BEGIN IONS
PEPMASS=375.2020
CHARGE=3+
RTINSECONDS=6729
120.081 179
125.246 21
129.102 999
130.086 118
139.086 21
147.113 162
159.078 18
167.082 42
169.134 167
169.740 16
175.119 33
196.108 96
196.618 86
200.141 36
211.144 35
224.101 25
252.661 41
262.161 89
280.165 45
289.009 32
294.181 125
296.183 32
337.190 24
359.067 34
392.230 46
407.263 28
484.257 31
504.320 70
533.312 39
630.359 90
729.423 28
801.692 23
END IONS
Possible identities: {"AKPVGS(+79.97)PLFK": "99%"}
Precursor mass error: +0.3 ppm; Intensity explained: 68%; Cleavages seen: 5 of 9; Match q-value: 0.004; Protein match: PHD finger protein 3 (PHF3, Q92576); Position in protein: 278-287; Precursor neutral mass: 1122.584 Da
Assignments:
129.102: y1-H2O+
120.081: imm F
147.113: y1+
294.181: y2+
130.086: y1-NH3+
630.359: y6-H3PO4+
504.320: y4+
280.165: b3-NH3+
252.661: y4++
200.141: b2+
407.263: y3+
729.423: y7-H3PO4+

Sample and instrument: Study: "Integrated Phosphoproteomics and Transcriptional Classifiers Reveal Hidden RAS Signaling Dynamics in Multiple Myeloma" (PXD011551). This one is from Homo sapiens. Recorded for this sample: health: multiple myeloma; strain: MM.1S; extract: phosphopeptide enrichment (Fe3+-IMAC). Digestion of the proteins employed trypsin. Fragmentation: HCD; instrument: Q Exactive Plus.